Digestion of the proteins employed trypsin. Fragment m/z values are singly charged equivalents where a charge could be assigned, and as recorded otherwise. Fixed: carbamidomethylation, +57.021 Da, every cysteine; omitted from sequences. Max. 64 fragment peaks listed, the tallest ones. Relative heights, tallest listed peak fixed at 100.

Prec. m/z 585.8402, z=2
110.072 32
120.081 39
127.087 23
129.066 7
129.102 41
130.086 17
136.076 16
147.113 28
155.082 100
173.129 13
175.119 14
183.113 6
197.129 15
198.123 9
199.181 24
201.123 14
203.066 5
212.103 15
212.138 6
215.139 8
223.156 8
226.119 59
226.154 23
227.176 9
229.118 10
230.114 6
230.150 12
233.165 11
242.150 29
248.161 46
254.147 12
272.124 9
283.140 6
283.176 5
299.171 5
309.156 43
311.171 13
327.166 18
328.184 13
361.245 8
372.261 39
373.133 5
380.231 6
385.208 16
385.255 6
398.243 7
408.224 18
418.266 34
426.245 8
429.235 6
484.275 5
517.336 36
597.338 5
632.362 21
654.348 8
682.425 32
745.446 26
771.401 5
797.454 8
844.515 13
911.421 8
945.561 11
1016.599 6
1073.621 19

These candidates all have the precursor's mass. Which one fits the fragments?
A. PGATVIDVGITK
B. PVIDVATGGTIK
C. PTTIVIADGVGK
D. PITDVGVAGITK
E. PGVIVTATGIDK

A, sequence PGATVIDVGITK.

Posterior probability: 99%
Peak identities:
b(2) 155.082
b(3) 226.119
y(2) 248.161
b(4)-H2O 309.156
y(1)-H2O 129.102
y(5) 517.336
y(4) 418.266
y(1) 147.113
y(7) 745.446
a(2) 127.087
y(6) 632.362
y(11) 1073.621
b(5)-H2O 408.224
b(4) 327.166
y(1)-NH3 130.086
IDVG internal 385.208
GAT-H2O internal 212.103
IT-H2O internal 197.129
TV internal 201.123
y(8) 844.515
VID internal 328.184
TV-CO internal 173.129
y(2)-H2O 230.150
y(9) 945.561
ID internal 229.118
a(3) 198.123
DVG internal 272.124
b(7) 654.348
IT internal 215.139
y(3) 361.245
GA internal 129.066
y(10) 1016.599
TV-H2O internal 183.113
GAT internal 230.114
TVID internal 429.235
a(4) 299.171